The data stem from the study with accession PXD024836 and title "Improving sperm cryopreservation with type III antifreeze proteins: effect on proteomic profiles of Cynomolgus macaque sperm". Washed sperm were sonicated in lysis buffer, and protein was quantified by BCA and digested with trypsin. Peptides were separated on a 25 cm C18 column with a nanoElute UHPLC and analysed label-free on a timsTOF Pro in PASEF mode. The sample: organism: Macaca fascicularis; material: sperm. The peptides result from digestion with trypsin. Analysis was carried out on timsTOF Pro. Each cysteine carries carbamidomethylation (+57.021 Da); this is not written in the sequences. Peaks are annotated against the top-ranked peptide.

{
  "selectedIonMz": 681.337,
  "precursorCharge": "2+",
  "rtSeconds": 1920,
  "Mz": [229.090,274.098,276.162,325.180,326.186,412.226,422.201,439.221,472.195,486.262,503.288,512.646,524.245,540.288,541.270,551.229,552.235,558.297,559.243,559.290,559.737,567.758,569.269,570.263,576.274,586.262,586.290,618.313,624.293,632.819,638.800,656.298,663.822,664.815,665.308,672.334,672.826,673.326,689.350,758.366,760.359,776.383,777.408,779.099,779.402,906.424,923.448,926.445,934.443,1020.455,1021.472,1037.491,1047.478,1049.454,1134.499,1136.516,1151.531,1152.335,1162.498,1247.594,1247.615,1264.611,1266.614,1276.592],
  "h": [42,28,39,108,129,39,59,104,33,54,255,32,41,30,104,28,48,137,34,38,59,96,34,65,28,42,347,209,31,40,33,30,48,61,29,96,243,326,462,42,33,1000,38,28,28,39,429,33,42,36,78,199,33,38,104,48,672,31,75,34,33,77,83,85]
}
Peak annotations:
229.09: int NN
276.16: y2
325.18: b3
422.20: b4-NH3
439.22: b4
486.26: y4-NH3
503.29: y4
558.30: a5
567.76: y10-NH3^2+
569.27: b5-NH3
576.27: y10^2+
586.29: b5
618.31: y5
624.29: y11-NH3^2+
632.82: y11^2+
656.30: b6-NH3
672.33: precursor-H2O^2+
672.83: precursor-NH3^2+
673.33: b6
689.35: y6
758.37: y7-H2O
776.38: y7
906.42: y8-NH3
923.45: y8
1020.46: y9-NH3
1037.49: y9
1134.50: y10-NH3
1151.53: y10
1247.59: y11-NH3
1264.61: y11
Interpretation: PLNNFSADQVTR
Confidence: almost certain, 99%
Formula: C58H92N18O20; Matched intensity: 77%; Backbone bonds with an ion: 9 of 11; Peptide ends: one end was not made by the enzyme